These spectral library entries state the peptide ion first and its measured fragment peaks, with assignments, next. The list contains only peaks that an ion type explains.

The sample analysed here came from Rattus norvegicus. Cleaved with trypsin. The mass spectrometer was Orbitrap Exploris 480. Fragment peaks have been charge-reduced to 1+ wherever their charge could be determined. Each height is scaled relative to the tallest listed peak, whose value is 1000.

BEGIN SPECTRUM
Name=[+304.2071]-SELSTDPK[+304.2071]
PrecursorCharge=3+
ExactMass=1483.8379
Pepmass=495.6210
#Product m/z|relative abundance|assignment
548.37|1000|y2
521.29|638|b2
451.32|548|y1
634.37|341|b3
703.39|134|b4-H2O
305.21|128|tag ion
392.25|116|b1
606.38|61|a3
721.40|47|b4
493.29|45|a2
503.28|25|b2-H2O
END SPECTRUM
Estimated confidence: very strong, 99%

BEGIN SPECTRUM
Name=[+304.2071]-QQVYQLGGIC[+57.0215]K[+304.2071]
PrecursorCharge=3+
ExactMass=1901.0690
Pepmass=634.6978
#Product m/z|relative abundance|assignment
660.40|1000|b3
561.33|814|b2
611.35|764|y2
136.08|717|Imm-Y
823.46|427|b4
451.32|333|y1
433.27|283|b1
951.52|276|b5
838.48|215|y5
632.40|168|a3
292.13|141|internal-YQ
305.21|101|tag ion
143.12|91|internal-LG-CO
781.45|84|y4
533.33|67|a2
228.13|66|internal-QV
1178.65|51|b8
795.47|49|a4
923.52|48|a5
724.43|47|y3
171.11|40|internal-LG
END SPECTRUM
Estimated confidence: very strong, 99%

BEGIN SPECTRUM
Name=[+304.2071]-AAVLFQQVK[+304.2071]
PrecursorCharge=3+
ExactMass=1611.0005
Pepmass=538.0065
#Product m/z|relative abundance|assignment
120.08|1000|Imm-F
659.44|824|b4
546.36|657|b3
451.32|626|y1
447.29|310|b2
550.39|280|y2
376.25|139|b1
806.51|93|b5
518.36|92|a3
276.13|91|internal-FQ
678.45|60|y3
305.21|52|tag ion
789.48|35|y4-NH3
END SPECTRUM
Estimated confidence: very strong, 99%